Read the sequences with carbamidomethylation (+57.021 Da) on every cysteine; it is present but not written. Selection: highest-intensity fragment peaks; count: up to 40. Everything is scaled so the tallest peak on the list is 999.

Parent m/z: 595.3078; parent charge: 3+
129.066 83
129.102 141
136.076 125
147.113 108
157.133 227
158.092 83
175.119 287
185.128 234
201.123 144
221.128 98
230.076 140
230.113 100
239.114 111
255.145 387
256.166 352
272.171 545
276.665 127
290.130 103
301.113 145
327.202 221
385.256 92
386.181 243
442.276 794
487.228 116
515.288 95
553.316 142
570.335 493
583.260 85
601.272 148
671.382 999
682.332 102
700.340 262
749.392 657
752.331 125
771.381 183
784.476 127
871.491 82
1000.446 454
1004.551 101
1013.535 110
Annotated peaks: 671.382 y6, 442.276 y4, 272.171 y2, 570.335 y5, 1000.446 b11, 255.145 y2-NH3, 175.119 y1, 700.340 b7, 386.181 b3, 771.381 b8, 601.272 b6, 301.113 int(AGGD), 230.076 int(GGD), 487.228 b4, 239.114 int(HT), 1013.535 y10, 682.332 b7-H2O, 230.113 int(TQ), 221.128 a2, 385.256 y3, 583.260 b6-H2O, 158.092 y1-NH3, 129.066 int(AG)
ID: TFHTGGVAGGDITQGLPR
Assignment confidence: confident, 99%
Molecular formula: C77H122N24O25
Monoisotopic mass: 1782.9013 Da
Matched intensity: 66%
Bond coverage: 12 of 17
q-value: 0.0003

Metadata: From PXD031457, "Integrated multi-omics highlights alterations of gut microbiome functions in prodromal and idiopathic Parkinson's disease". Experimental condition: organism: human gut metagenome; material: feces. The proteins were cleaved with trypsin. The experiment used Q Exactive HF as its mass spectrometer.